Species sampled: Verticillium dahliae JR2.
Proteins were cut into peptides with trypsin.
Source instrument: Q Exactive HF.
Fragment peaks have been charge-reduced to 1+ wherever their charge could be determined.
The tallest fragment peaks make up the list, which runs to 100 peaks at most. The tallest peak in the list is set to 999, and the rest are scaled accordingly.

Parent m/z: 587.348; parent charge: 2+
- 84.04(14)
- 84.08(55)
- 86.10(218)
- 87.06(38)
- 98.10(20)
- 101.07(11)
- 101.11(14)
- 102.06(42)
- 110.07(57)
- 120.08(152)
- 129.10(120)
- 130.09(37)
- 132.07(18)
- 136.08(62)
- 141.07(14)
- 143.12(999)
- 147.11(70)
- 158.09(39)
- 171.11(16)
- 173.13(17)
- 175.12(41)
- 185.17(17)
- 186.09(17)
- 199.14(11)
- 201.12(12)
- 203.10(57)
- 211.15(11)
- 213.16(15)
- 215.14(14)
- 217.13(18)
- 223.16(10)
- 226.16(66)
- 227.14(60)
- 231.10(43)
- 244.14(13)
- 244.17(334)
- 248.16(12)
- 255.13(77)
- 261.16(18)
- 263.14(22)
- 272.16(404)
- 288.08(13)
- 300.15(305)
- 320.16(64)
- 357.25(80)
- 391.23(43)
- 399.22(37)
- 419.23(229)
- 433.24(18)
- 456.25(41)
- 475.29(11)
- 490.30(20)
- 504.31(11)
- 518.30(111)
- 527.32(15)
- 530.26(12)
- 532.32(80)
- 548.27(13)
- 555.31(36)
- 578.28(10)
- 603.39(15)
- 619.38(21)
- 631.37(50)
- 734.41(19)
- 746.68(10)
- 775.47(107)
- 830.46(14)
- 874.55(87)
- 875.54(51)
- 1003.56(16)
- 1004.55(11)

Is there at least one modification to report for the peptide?
Yes, the peptide bears carbamidomethylation on the N-terminus.

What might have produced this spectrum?
#1 [Carbamidomethyl]-LEVGVYVIPK (very likely, 90%)

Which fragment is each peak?
84.04 → imm(E-H2O)
84.08 → imm(K-NH3)
86.10 → imm(L/I)
101.11 → imm(K)
102.06 → imm(E)
129.10 → y1-H2O
130.09 → y1-NH3
136.08 → imm(Y)
143.12 → a1
147.11 → y1
171.11 → b1
185.17 → int. VI-CO
211.15 → int. IP
213.16 → int. VI
226.16 → y2-H2O
227.14 → y2-NH3
244.17 → y2
263.14 → int. VY
272.16 → a2
300.15 → b2
320.16 → int. GVY
357.25 → y3
399.22 → b3
419.23 → int. VGVY
456.25 → b4
475.29 → int. VYVI
527.32 → a5
555.31 → b5
619.38 → y5
775.47 → y7
874.55 → y8

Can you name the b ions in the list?
b1, b2, b3, b4 and b5.

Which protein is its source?
Adenosylhomocysteinase (BJF96_g5168, A0A2J8F7L7), residues 396 to 405.

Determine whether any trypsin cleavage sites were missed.
Zero.